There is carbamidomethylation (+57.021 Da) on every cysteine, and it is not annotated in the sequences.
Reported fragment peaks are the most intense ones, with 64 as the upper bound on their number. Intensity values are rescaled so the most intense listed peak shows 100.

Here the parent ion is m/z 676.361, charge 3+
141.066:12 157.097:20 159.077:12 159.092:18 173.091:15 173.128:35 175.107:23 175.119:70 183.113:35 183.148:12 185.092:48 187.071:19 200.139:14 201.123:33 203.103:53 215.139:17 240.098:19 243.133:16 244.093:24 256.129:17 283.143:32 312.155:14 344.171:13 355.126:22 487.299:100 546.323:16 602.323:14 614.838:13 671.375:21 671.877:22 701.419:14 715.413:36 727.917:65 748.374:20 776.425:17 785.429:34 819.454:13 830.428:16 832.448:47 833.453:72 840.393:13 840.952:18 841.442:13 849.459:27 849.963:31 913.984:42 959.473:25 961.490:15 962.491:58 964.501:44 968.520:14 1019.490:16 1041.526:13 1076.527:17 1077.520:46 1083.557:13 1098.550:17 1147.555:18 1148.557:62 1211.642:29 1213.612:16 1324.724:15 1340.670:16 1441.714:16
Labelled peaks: y1 = 175.119 | y4 = 487.299 | y5 = 602.323 | y6 = 715.413 | y7 = 830.428 | y8 = 959.473 | y10++ = 614.838 | y11++ = 671.375 | y12++ = 727.917 | y13++ = 785.429 | y14++ = 849.459 | y15++ = 913.984 | y16++ = 964.501 | b2 = 201.123 | y9-NH3 = 1098.550 | y10-NH3 = 1211.642 | y11-NH3 = 1324.724 | y13-H2O++ = 776.425 | y14-NH3++ = 840.952 | b2-H2O = 183.113 | b3-H2O = 312.155 | a2 = 173.128 | QD internal = 244.093 | y11++ iso1 = 671.877 | y14++ iso1 = 849.963
Proposed peptide: VTEQDILLREDLDQLAR
How sure: 99%
Other possibilities: none
Modifications: none | Calculated monoisotopic mass: 2026.0695 Da | Share of listed intensity explained: 47% | Bonds covered: 13 of 16 | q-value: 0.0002 | Taxon: Madurella mycetomatis | Measured neutral mass: 2026.061 Da | Stretches of unproven order: L8-R9, Q14-A16

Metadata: Organism of origin: Madurella mycetomatis. Conditions of this sample: strain: MM55; material: mycelia; treatment: iron limitation; time: 7 days; medium: iron-deplete yeast nitrogen base with glucose and glutamine, pH 6.5; extract: SDS lysate, FASP tryptic digest. The peptides result from digestion with trypsin. Fragmentation was carried out by HCD, with Q Exactive as the instrument.